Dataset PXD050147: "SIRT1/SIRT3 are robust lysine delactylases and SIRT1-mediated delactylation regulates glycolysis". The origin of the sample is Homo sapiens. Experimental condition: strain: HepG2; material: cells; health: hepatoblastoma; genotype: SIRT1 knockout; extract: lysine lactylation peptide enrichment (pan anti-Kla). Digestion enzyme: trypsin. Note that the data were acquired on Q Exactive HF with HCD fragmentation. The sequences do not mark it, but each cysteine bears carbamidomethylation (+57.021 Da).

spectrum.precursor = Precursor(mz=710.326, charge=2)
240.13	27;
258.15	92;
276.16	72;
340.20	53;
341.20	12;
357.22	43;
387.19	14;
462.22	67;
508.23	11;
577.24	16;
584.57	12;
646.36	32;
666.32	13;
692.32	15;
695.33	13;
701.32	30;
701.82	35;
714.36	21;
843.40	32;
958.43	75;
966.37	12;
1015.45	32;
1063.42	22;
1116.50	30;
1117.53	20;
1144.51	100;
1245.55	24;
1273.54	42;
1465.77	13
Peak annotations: y2 +EK = 276.16, y4 +GE = 462.22, y5 +D = 577.24, y8 +MEE = 966.37, y9 +P = 1063.42, b2 +K(lac)R = 357.22, b5 +PME = 714.36, b6 +E = 843.40, b7 +D = 958.43, b8 +G = 1015.45, b8++ = 508.23, b9 +E = 1144.51, b10 +E = 1273.54, y2-H2O = 258.15, y3-H2O = 387.19, b2-NH3 = 340.20, a9 = 1116.50, a10 = 1245.55, p-H2O++ = 701.32, p-NH3++ = 701.82
Possible sequences:
1. K(lac)RPMEEDGEEK, probability 90%
Monoisotopic mass: 1418.6348 Da
Matched intensity: 84%
Backbone bonds with an ion: 8 of 10
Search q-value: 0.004
Protein match: Interleukin enhancer-binding factor 3 (ILF3, Q12906)
Species: Homo sapiens
Precursor neutral mass: 1418.637 Da
Specificity: one end was not made by the enzyme